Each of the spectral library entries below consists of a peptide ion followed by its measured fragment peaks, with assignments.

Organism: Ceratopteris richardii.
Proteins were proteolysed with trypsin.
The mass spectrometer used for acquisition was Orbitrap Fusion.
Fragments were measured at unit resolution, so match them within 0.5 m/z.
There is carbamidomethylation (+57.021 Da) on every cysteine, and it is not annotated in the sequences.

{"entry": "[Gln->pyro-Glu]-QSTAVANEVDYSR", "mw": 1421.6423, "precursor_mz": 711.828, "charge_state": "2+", "ms2": [[456.5,21],[470.3,71,"b5"],[540.2,49,"y4"],[541.3,40],[550.3,16],[553.9,15],[566.2,17],[572.2,16],[576.6,46],[591.3,17],[598.5,16],[612.9,15,"y11^2"],[615.3,28],[630.1,22],[633.8,22],[639.3,53,"y5"],[641.5,18],[644.9,67],[645.9,25],[647.0,24],[649.5,20],[650.5,80],[655.3,37,"b7"],[658.5,47],[662.9,20],[669.2,18],[672.7,22],[675.0,16],[678.9,39],[680.9,27],[685.0,30],[685.7,20],[693.5,60],[694.3,78],[696.8,19],[699.8,52],[701.6,20],[702.7,74,"precursor-H2O^2"],[703.4,55],[783.1,18],[784.2,29],[788.3,29],[809.4,82],[810.5,23],[814.3,17],[840.0,79],[841.0,29],[850.5,16],[852.4,27],[875.6,80],[876.3,37],[882.3,60,"y7"],[883.5,42],[911.2,100],[929.4,21],[937.6,24],[944.1,16],[953.5,96,"y8"],[954.4,38,"y8 isotope"],[966.7,36],[1009.5,18],[1015.3,55],[1162.4,19],[1195.6,24]]}
Match probability: 0.99

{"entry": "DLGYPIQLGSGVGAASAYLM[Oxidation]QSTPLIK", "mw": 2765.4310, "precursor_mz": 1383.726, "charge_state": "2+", "ms2": [[470.2,17,"y4"],[658.4,12,"y6"],[676.3,9],[882.5,9,"b8-H2O"],[934.5,14],[1030.5,14],[1046.7,12,"y9"],[1110.3,10],[1142.0,10],[1159.8,100,"y23^2"],[1160.6,17],[1162.4,9],[1178.6,10],[1182.9,21],[1183.6,10,"b12-NH3"],[1200.7,25],[1201.5,18],[1202.4,11],[1209.7,27,"y10"],[1238.2,9],[1241.7,28],[1251.7,9],[1258.7,19],[1269.6,18,"y25^2"],[1271.7,11],[1272.7,10],[1280.6,23,"y11"],[1281.6,9,"y11 isotope"],[1303.5,15],[1309.8,11],[1310.7,11],[1331.4,12],[1346.4,10],[1348.8,15],[1352.0,10],[1353.0,27],[1357.5,10],[1365.9,14],[1367.6,49,"y12"],[1368.7,30,"y12 isotope"],[1369.8,18],[1438.8,32,"y13"],[1440.7,19],[1509.9,14,"y14"],[1557.7,15,"b17"],[1566.8,75,"y15"],[1567.8,55,"y15 isotope"],[1568.7,45],[1704.9,13],[1720.9,13,"b18"],[1721.7,12,"b18 isotope"],[1722.9,40,"y17"],[1724.7,16],[1809.9,31,"y18"],[1811.9,11],[1831.0,15],[1850.9,9],[1852.2,10],[1866.9,80,"y19"],[1867.9,41,"y19 isotope"],[1868.8,16],[1979.9,29,"y20"],[1981.0,16,"y20 isotope"],[1981.9,15]]}
Match probability: 0.98

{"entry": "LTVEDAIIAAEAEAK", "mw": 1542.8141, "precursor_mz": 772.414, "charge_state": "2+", "ms2": [[530.2,12,"a5 or y5-NH3"],[547.4,20,"y5"],[560.2,15],[569.4,42],[570.4,15],[618.3,37,"y6"],[619.5,15,"y6 isotope"],[629.2,12,"b6"],[632.7,31],[656.0,35],[657.2,17],[658.1,12],[659.3,20],[660.4,12],[663.5,16],[666.5,13],[674.4,25],[677.3,14],[682.5,12],[683.3,19],[689.3,44,"y7"],[690.4,33],[699.3,19],[709.4,14],[713.6,15],[716.2,16],[724.4,12,"b7-H2O"],[742.3,21,"b7"],[746.5,26],[747.5,14],[751.4,18],[754.4,38],[755.3,100],[756.3,23],[761.1,34],[762.0,21],[763.6,60,"precursor-H2O^2"],[764.4,31],[802.4,44,"y8"],[803.4,33],[818.2,12],[822.5,16],[828.3,12],[857.6,16],[869.2,13],[870.4,68],[871.5,53],[872.4,14],[908.6,16],[915.5,18,"y9"],[916.7,15],[926.5,15,"b9"],[947.9,16],[957.4,22],[983.3,14],[984.6,15],[986.6,20,"y10"],[999.9,27],[1000.8,12],[1015.6,53],[1028.4,25],[1050.4,20],[1101.5,20,"y11"],[1330.7,18]]}
Match probability: 0.99